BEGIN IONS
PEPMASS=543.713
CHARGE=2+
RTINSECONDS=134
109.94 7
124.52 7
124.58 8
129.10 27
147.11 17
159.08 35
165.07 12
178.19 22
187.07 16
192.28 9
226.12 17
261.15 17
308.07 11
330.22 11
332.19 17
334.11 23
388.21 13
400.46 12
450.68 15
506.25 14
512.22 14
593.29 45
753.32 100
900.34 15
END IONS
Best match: DAM[Oxidation]C[Carbamidomethyl]SSSANK (confidence 0.99)
Share of listed intensity explained: 73%; Backbone bonds with an ion: 7 of 9; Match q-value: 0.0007; Neutral mass: 1085.411 Da
Annotated peaks: 147.11 is y1, 261.15 is y2, 332.19 is y3, 506.25 is y5, 593.29 is y6, 753.32 is y7, 900.34 is y8, 450.68 is y8²⁺, 187.07 is b2, 334.11 is b3, 129.10 is y1-H2O, 159.08 is a2, 308.07 is int. M[Oxidation]C[Carbamidomethyl]

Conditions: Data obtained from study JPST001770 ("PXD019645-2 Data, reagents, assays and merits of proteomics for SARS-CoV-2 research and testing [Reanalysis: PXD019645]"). enzyme=trypsin. The instrument was Orbitrap Fusion Lumos.